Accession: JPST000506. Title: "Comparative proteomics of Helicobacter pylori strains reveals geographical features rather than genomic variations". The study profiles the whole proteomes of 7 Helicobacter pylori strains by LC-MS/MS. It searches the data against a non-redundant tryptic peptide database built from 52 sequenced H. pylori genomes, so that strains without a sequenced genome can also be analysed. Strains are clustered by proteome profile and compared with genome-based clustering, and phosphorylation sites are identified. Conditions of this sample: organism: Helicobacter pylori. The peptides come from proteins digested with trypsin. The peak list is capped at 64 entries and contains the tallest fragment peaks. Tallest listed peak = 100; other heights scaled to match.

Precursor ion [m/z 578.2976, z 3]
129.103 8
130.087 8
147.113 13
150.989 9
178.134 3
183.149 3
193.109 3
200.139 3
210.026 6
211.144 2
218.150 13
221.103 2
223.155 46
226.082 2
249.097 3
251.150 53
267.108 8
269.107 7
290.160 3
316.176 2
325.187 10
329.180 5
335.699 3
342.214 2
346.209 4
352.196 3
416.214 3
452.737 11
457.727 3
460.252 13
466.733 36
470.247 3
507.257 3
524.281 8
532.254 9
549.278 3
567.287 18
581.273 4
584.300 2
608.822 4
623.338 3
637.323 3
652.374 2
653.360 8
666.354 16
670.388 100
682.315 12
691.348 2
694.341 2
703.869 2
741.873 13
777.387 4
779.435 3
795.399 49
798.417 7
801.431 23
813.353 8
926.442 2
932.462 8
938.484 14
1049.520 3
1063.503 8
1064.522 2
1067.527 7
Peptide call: HLTSQVEHMPLNQAK (prob. 0.99)
Calculated mass: 1731.8726 Da; Intensity explained: 85%; Bonds covered: 12 of 14; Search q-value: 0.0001; From protein: Alanine--tRNA ligase (alaS, Q9ZJY5); Protein positions: 613-627; Taxon: Helicobacter pylori; Observed mass: 1731.871 Da
Peak assignments: y(1) = 147.113; y(2) = 218.150; y(3) = 346.209; y(4) = 460.252; y(6) = 670.388; y(6)²⁺ = 335.699; y(7) = 801.431; y(8) = 938.484; y(9) = 1067.527; y(12)²⁺ = 691.348; y(13)²⁺ = 741.873; y(14)²⁺ = 798.417; b(2) = 251.150; b(3) = 352.196; b(5) = 567.287; b(6) = 666.354; b(7) = 795.399; b(8) = 932.462; b(8)²⁺ = 466.733; b(9) = 1063.503; b(9)²⁺ = 532.254; b(11)²⁺ = 637.323; b(12)²⁺ = 694.341; y(1)-H2O = 129.103; y(1)-NH3 = 130.087; y(2)-H2O = 200.139; y(3)-NH3 = 329.180; y(6)-NH3 = 653.360; y(9)-H2O = 1049.520; b(5)-H2O = 549.278; b(7)-H2O = 777.387; b(8)-H2O²⁺ = 457.727; a(2) = 223.155; int. PL-CO = 183.149; int. PL = 211.144; int. EH-H2O = 249.097; int. EH = 267.108; int. HM = 269.107; int. PLN = 325.187; int. TSQV = 416.214; int. PLNQA = 524.281